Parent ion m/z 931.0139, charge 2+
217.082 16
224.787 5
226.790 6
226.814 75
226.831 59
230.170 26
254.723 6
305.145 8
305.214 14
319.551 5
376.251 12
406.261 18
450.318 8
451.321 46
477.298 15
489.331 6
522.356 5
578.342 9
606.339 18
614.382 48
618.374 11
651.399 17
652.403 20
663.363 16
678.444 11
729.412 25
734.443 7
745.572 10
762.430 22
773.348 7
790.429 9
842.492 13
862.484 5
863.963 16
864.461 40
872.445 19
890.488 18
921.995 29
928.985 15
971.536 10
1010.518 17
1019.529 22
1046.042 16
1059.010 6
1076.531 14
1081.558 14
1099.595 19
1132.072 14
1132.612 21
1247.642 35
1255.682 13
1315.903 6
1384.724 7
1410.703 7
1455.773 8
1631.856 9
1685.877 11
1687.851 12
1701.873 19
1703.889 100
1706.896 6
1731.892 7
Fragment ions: y1 +K[TMTpro] at 451.321; y2 +Y at 614.382; y3 +D at 729.412; y4 +I at 842.492; y5 +E at 971.536; y6 +Q at 1099.595; y8 +GV at 1255.682; y9 +E at 1384.724; y10 +A at 1455.773; b1 +[TMTpro]-T at 406.261; b2 +A at 477.298; b3 +E at 606.339; b4 +G at 663.363; b5 +V at 762.430; b6 +Q at 890.488; b7 +E at 1019.529; b8 +I at 1132.612; b9 +D at 1247.642; b10 +Y at 1410.703; a3 at 578.342; whole tag at 305.214
Suggested sequence: [TMTpro]-TAEGVQEIDYK[TMTpro]
Reliability: confident
PTMs: a TMTpro tag on the N-terminus and a TMTpro tag on K11
Error: +0.4 ppm
Bond coverage: 10 of 10
Residues whose order the peaks leave open: none

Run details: Enzyme: trypsin. The instrument in this experiment was Orbitrap Fusion Lumos.